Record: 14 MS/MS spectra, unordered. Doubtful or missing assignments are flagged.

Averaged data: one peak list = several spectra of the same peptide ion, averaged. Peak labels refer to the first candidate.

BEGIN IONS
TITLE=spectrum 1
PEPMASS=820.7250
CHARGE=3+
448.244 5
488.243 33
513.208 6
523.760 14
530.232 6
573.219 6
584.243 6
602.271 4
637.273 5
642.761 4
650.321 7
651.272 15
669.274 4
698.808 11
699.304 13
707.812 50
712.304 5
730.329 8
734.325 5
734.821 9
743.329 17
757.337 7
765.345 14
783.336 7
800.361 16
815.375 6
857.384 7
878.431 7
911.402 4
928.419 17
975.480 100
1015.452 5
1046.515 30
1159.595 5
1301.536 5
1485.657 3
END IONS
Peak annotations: {"y4": 448.244, "y6": 650.321, "y7": 765.345, "y8": 878.431, "y9": 975.480, "y9++": 488.243, "y10": 1046.515, "y10++": 523.760, "y11": 1159.595, "b4": 530.232, "b7": 800.361, "b8": 857.384, "b9": 928.419, "b10": 1015.452, "b13": 1301.536, "b15": 1485.657, "b4-NH3": 513.208, "b5-NH3": 584.243, "b6-NH3": 712.304, "b7-NH3": 783.336}
Potential peptides:
- QIC(cam)QAQAGASDGNLAPLDAMSSVR | 99%
Chemical formula: C99H166N32O37S2; Calculated monoisotopic mass: 2459.1533 Da; Share of listed intensity explained: 64%; Cleavages seen: 12 of 23; Residues the ladder does not order: Q1-Q4, A5-A7, D11-N13, A19-M20, S21-R24

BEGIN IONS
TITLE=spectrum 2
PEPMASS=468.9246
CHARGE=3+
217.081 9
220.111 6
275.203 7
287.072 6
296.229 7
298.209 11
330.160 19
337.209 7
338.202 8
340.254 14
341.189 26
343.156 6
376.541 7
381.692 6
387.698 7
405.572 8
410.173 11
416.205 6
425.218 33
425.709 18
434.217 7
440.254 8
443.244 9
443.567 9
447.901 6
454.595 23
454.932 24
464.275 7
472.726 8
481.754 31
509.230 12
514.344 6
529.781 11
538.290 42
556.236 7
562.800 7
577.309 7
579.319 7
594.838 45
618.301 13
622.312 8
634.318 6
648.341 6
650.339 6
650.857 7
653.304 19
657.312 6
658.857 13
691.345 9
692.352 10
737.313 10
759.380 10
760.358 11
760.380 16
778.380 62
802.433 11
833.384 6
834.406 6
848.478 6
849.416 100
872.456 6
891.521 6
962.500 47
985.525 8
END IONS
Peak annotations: {"y3": 341.189, "y4": 440.254, "y5": 577.309, "y6": 691.345, "y7": 778.380, "y8": 849.416, "y8++": 425.218, "y9": 962.500, "y9++": 481.754, "y10++": 538.290, "y11++": 594.838, "b2": 217.081, "b3": 330.160, "b4": 443.244, "y7-H2O": 760.380, "y8-H2O++": 416.205, "y10-NH3++": 529.781, "y12-H2O++": 650.339, "internal LLA": 298.209, "internal LLL": 340.254, "internal ASNH": 410.173}
Potential peptides:
- SELLLASNHVHGK | 99%
Chemical formula: C61H101N19O19; Calculated monoisotopic mass: 1403.7521 Da; Share of listed intensity explained: 58%; Cleavages seen: 9 of 12; Residues the ladder does not order: S1-E2, H11-K13

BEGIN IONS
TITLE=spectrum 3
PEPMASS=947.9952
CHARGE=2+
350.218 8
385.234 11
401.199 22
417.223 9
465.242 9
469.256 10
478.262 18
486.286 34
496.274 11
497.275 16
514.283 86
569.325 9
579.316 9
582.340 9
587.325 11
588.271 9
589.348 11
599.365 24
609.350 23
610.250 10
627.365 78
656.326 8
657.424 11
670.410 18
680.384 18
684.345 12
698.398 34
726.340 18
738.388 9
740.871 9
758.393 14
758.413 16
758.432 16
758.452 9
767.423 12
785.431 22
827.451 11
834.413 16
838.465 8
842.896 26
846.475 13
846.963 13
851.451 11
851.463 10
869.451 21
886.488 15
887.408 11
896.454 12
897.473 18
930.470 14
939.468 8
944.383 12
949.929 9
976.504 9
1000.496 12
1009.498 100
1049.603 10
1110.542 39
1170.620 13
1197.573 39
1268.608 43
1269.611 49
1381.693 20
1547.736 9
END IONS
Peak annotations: {"y5": 589.348, "y8": 1009.498, "y9": 1110.542, "y10": 1197.573, "y11": 1268.608, "y12": 1381.693, "b4": 401.199, "b5": 514.283, "b6": 627.365, "b7": 698.398, "b8": 785.431, "b9": 886.488, "b5-H2O": 496.274, "b6-H2O": 609.350, "b8-H2O": 767.423, "a5": 486.286, "a6": 599.365, "a7": 670.410, "prec-NH3++": 939.468, "y11 13C": 1269.611}
Potential peptides:
- SALELLASTPYC(cam)LSIEK | 90%
Chemical formula: C84H139N19O28S; Calculated monoisotopic mass: 1893.9758 Da; Share of listed intensity explained: 56%; Cleavages seen: 7 of 16; Residues the ladder does not order: S1-E4, P10-C12, L13-K17

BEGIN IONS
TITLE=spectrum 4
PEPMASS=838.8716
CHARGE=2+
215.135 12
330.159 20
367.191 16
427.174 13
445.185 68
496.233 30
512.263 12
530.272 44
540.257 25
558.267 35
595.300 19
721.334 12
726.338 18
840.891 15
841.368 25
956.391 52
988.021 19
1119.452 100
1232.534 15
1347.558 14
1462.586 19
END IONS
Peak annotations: {"y3": 367.191, "y4": 496.233, "y5": 595.300, "y6": 726.338, "y7": 841.368, "y8": 956.391, "y9": 1119.452, "y10": 1232.534, "y11": 1347.558, "y12": 1462.586, "b2": 215.135, "b3": 330.159, "b4": 445.185, "b5": 558.267, "b6": 721.334, "b4-H2O": 427.174, "b5-H2O": 540.257, "a5": 530.272}
Potential peptides:
- TLDDIYDDMVEYGK | 99%
Chemical formula: C73H109N15O28S; Calculated monoisotopic mass: 1675.7287 Da; Share of listed intensity explained: 92%; Cleavages seen: 10 of 13; Residues the ladder does not order: T1-L2, Y12-K14

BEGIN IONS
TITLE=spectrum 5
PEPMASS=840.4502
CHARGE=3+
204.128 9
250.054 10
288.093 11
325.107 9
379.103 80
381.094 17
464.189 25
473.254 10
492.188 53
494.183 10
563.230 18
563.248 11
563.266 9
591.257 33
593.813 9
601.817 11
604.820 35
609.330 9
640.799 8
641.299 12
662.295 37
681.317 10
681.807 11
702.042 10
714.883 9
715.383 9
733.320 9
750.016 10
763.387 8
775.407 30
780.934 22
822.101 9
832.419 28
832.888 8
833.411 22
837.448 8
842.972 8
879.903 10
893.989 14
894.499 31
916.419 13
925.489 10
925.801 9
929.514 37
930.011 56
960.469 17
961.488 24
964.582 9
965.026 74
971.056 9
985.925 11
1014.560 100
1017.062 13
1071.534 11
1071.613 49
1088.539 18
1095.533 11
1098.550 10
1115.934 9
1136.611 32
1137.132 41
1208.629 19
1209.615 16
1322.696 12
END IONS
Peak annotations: {"y2": 204.128, "y10": 1071.613, "y16++": 893.989, "y17++": 929.514, "y18++": 965.026, "y19++": 1014.560, "y21++": 1136.611, "b3": 379.103, "b4": 492.188, "b5": 591.257, "b6": 662.295, "b7": 733.320, "b11++": 640.799, "a4": 464.189, "a5": 563.266, "b11++ 13C": 641.299, "y17++ 13C": 930.011}
Potential peptides:
- SC(cam)MLVAADIYRPAAIDQLTILGK | 90%
Chemical formula: C111H187N29O33S2; Calculated monoisotopic mass: 2518.3288 Da; Share of listed intensity explained: 49%; Cleavages seen: 9 of 22; Residues the ladder does not order: S1-C2, D8-R11, P12-A13, A14-L21, G22-K23

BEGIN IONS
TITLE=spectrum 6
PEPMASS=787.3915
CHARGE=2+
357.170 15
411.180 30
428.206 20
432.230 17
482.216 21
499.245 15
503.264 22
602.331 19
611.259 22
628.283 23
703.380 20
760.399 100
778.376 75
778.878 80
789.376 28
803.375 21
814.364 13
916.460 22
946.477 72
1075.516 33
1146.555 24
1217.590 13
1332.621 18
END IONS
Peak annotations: {"y3": 432.230, "y4": 503.264, "y5": 602.331, "y6": 703.380, "y7": 760.399, "y8": 946.477, "y9": 1075.516, "y10": 1146.555, "y11": 1217.590, "y12": 1332.621, "b3": 357.170, "b4": 428.206, "b5": 499.245, "b6": 628.283, "b7": 814.364, "b4-NH3": 411.180, "b5-NH3": 482.216, "b6-NH3": 611.259, "prec-H2O++": 778.376, "prec-H2O++ 13C": 778.878}
Potential peptides:
- QLDAAEWGTVAWAR | 99%
Chemical formula: C71H104N20O21; Calculated monoisotopic mass: 1572.7685 Da; Share of listed intensity explained: 90%; Cleavages seen: 10 of 13; Residues the ladder does not order: Q1-L2, W12-R14

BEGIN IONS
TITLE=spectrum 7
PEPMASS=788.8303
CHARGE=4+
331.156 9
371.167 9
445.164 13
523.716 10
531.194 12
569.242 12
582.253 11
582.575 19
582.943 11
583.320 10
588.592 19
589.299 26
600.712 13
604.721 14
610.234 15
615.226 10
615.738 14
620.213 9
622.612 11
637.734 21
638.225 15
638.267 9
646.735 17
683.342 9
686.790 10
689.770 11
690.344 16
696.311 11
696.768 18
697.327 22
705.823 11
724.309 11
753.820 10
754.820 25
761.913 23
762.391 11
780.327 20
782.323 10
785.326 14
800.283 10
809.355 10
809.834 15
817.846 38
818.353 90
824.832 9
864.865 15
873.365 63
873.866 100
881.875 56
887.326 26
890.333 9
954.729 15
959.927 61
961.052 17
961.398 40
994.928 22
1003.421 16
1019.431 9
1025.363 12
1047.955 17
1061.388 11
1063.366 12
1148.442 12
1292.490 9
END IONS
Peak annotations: {"y5": 589.299, "y6": 690.344, "y12++": 696.311, "y13++": 753.820, "y14++": 817.846, "y15++": 881.875, "b7": 887.326, "b9": 1061.388, "b9++": 531.194, "y15-NH3++": 873.365, "internal NGAQ": 371.167, "internal QDNS": 445.164, "y15-NH3++ 13C": 873.866}
Potential peptides:
- SWESHMESSSNGAQQDNSHEAYTSAQQR | 90%
Chemical formula: C126H186N42O52S; Calculated monoisotopic mass: 3151.2922 Da; Share of listed intensity explained: 32%; Cleavages seen: 8 of 27; Residues the ladder does not order: S1-E7, S10-A13, N17-Y22, S24-R28

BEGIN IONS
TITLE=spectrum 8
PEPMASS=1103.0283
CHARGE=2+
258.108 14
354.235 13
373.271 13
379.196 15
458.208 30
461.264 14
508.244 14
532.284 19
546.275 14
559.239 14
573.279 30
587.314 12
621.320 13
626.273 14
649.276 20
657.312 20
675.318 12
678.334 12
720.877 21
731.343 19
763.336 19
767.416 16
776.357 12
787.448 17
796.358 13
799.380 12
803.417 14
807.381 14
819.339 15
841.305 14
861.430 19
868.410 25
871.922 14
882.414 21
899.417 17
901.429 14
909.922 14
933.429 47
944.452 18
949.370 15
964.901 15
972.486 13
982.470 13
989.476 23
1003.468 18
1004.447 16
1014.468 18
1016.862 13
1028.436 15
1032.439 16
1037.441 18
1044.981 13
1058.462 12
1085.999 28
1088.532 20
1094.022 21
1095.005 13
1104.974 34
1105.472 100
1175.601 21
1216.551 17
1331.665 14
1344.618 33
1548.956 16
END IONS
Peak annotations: {"y3": 379.196, "y4": 508.244, "y5": 621.320, "y10": 1216.551, "y12": 1344.618, "b7": 675.318, "b9": 861.430, "b11": 989.476, "b12": 1088.532, "b13": 1175.601, "y15-H2O++": 807.381, "b7-H2O": 657.312, "b10-NH3": 901.429, "b11-NH3": 972.486, "prec-H2O++": 1094.022}
Potential peptides:
- SISTNATSVGAVSYMDIEGFR | 90%
Chemical formula: C94H149N25O34S; Calculated monoisotopic mass: 2204.0419 Da; Share of listed intensity explained: 22%; Cleavages seen: 8 of 20; Residues the ladder does not order: S1-T7, S8-V9, G10-A11, Y14-D16, G19-R21

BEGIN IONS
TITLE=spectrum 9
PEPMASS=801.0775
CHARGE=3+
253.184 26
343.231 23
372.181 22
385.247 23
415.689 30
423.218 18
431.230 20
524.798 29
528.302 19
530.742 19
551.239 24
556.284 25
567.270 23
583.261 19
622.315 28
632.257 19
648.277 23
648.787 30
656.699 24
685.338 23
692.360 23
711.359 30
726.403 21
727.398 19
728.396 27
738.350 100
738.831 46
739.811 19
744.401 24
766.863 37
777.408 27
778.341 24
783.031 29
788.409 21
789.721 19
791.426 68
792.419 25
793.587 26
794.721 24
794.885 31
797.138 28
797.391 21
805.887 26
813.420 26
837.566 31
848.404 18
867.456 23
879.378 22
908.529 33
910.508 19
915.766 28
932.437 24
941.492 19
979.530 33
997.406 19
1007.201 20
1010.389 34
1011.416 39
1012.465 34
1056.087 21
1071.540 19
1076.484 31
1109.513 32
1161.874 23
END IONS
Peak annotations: {"y3": 385.247, "y7": 791.426, "y13++": 738.350, "y14++": 794.885, "b4": 372.181, "b6": 556.284, "b8": 726.403, "b9": 813.420, "b10-H2O": 908.529, "a6": 528.302, "b8 13C": 727.398, "y7 13C": 792.419}
Potential peptides:
- TAAQALGLSLPNENTEGFAMPIR | 90%
Chemical formula: C104H169N29O34S; Calculated monoisotopic mass: 2400.2107 Da; Share of listed intensity explained: 24%; Cleavages seen: 7 of 22; Residues the ladder does not order: T1-Q4, A5-L6, G7-L8, P11-E16, G17-M20, P21-R23

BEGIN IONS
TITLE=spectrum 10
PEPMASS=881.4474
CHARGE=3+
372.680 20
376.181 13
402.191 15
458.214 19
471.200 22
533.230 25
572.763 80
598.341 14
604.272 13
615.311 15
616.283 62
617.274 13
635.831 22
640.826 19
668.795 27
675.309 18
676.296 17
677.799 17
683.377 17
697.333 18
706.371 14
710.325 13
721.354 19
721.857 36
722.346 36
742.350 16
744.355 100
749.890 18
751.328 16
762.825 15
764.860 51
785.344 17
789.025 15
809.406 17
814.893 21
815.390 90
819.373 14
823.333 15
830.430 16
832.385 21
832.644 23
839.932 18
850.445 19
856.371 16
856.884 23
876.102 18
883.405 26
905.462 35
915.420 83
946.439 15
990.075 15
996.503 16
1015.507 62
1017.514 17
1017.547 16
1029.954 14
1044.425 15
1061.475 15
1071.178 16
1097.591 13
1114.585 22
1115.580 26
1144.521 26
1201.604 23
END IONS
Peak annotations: {"y7": 744.355, "y7++": 372.680, "y8": 815.390, "y9": 946.439, "y11": 1144.521, "y11++": 572.763, "y12++": 616.283, "y14++": 721.354, "y15++": 764.860, "b5": 402.191, "b6": 533.230, "b7": 604.272, "b8": 675.309, "b11": 1015.507, "b12": 1114.585, "b13": 1201.604, "b9-H2O": 785.344, "b12 13C": 1115.580}
Potential peptides:
- SGASVMAAQLVVSPISPTMAPTGDAQR | 90%
Chemical formula: C111H188N32O38S2; Calculated monoisotopic mass: 2641.3204 Da; Share of listed intensity explained: 43%; Cleavages seen: 12 of 26; Residues the ladder does not order: S1-V5, Q9-V11, P14-I15, P17-T18, P21-R27

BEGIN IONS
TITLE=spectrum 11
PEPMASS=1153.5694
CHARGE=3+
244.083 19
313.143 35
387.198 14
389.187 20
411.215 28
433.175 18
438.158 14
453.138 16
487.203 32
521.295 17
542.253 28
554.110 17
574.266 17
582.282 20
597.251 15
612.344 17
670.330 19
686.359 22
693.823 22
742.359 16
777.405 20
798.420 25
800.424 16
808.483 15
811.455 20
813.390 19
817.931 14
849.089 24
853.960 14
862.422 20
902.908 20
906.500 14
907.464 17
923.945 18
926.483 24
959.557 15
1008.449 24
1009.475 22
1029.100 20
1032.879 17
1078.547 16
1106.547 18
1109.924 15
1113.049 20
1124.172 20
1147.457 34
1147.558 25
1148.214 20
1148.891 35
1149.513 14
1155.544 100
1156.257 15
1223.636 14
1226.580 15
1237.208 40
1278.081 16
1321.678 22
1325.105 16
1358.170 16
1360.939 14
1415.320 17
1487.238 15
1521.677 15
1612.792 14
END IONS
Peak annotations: {"y4": 521.295, "y7": 777.405, "y10": 1078.547, "y13++": 742.359, "y14": 1612.792, "b6": 487.203, "b10": 1008.449, "b18++": 923.945, "b7-H2O": 582.282, "prec-H2O+++": 1147.558}
Potential peptides:
- SGPSGTIFNFPVTGC(cam)KPVEYLETAENAANFIK | 90%
Chemical formula: C156H236N38O49S; Calculated monoisotopic mass: 3457.6864 Da; Share of listed intensity explained: 15%; Cleavages seen: 7 of 31; Residues the ladder does not order: S1-T6, I7-F10, P11-V18, Y20-E22, T23-E25, N26-A28, N29-K32

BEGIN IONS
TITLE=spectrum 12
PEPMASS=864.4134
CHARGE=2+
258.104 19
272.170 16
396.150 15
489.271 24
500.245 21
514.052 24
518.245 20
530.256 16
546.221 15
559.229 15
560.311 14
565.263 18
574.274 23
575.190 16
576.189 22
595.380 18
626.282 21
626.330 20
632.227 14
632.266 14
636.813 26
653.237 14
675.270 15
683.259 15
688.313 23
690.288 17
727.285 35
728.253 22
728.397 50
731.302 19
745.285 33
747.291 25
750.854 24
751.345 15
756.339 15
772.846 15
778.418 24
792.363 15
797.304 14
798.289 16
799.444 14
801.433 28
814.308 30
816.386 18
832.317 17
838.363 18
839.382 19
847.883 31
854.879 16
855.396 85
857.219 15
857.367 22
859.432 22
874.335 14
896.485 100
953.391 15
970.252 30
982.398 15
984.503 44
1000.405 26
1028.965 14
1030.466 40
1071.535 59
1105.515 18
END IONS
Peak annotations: {"y5": 489.271, "y6": 560.311, "y8": 728.397, "y9": 799.444, "y10": 896.485, "b2": 258.104, "b5": 559.229, "b7": 745.285, "b8": 832.317, "b10": 1000.405, "b7-H2O": 727.285, "b7-NH3": 728.253, "b8-H2O": 814.308, "b10-H2O": 982.398, "prec-H2O++": 855.396}
Potential peptides:
- QEAETDASPAPAAGGLSR | 90%
Chemical formula: C70H114N22O29; Calculated monoisotopic mass: 1726.8122 Da; Share of listed intensity explained: 33%; Cleavages seen: 8 of 17; Residues the ladder does not order: Q1-E2, A3-T5, D6-A7, P11-A12, G14-R18

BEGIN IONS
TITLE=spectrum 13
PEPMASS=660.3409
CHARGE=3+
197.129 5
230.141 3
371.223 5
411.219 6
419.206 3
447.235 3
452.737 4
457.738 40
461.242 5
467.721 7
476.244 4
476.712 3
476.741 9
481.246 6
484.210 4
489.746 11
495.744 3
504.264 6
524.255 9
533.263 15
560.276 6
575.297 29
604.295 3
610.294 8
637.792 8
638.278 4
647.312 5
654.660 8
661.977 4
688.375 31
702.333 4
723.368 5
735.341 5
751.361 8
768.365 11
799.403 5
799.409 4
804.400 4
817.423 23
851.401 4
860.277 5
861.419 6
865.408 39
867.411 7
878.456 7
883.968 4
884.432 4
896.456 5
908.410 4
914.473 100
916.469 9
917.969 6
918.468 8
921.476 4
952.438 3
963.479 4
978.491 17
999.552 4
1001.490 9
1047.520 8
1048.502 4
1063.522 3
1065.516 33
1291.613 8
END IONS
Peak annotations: {"y4": 504.264, "y5": 575.297, "y6": 688.375, "y7": 817.423, "y8": 914.473, "y8++": 457.738, "y9": 1001.490, "y14++": 804.400, "y15++": 861.419, "y16++": 917.969, "b6": 638.278, "b7": 751.361, "b8": 865.408, "b9": 978.491, "b9++": 489.746, "b10": 1065.516, "b10++": 533.263, "b12": 1291.613, "y3-H2O": 371.223, "y7-H2O": 799.409, "y8-H2O": 896.456, "b10-H2O": 1047.520, "b10-NH3": 1048.502, "b10-H2O++": 524.255, "b12-NH3++": 637.792, "b16-H2O++": 851.401, "b17-NH3++": 908.410, "a3": 230.141, "a6": 610.294, "a7": 723.368, "prec-NH3+++": 654.660, "internal PEIA": 411.219, "y16++ 13C": 918.468}
Potential peptides:
- SGINEHLNLSPEIAN(deam)EIK | 99%
Chemical formula: C85H139N23O31; Calculated monoisotopic mass: 1978.0007 Da; Share of listed intensity explained: 76%; Cleavages seen: 12 of 17; Residues the ladder does not order: S1-G2, E5-H6, N15-K18

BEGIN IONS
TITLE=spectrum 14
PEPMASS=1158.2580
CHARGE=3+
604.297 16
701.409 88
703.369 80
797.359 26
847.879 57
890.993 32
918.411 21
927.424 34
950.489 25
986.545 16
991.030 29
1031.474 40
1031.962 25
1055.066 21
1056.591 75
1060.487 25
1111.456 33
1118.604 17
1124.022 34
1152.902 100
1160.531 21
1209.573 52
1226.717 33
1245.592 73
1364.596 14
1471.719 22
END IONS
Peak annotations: {"y7": 701.409, "y11": 1056.591, "y13": 1226.717, "y22++": 1055.066, "b10": 1111.456, "b13": 1364.596, "b20++": 1031.474, "b22++": 1124.022, "b30++": 1471.719, "b20++ 13C": 1031.962}
Potential peptides:
- TPGHPEN(deam)FETPGVEVTTGPLGQGIANAVGLALAEK | 60%
- something else | 40%

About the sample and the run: The sample was obtained from Zea mays. For these spectra the fragmentation method was CID.